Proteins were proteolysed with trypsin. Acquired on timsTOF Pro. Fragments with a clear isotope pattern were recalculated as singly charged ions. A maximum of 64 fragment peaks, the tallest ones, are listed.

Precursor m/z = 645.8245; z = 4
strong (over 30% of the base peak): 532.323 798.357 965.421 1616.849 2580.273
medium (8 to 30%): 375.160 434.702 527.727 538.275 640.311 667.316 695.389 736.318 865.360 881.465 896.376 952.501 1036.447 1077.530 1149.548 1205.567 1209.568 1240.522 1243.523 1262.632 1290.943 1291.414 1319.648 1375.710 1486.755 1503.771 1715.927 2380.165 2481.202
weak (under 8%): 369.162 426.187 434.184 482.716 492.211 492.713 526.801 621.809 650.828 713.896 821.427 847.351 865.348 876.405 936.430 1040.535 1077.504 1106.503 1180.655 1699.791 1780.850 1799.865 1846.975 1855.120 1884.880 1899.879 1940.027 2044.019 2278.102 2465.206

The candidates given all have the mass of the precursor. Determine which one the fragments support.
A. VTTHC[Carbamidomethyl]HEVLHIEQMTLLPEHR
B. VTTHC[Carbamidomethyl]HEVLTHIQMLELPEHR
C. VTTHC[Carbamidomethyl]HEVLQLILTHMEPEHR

Choose C, VTTHC[Carbamidomethyl]HEVLQLILTHMEPEHR.

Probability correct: 99%
Ion assignments: 482.716 b8++, 538.275 y4, 650.828 b11-H2O++, 667.316 y5, 736.318 b6, 798.357 y6, 847.351 b7-H2O, 865.360 b7, 1036.447 y8, 1077.504 b9, 1149.548 y9, 1205.567 b10, 1262.632 y10, 1375.710 y11, 1486.755 y12-NH3, 1503.771 y12, 1616.849 y13, 1715.927 y14, 2380.165 y19, 2481.202 y20, 2580.273 precursor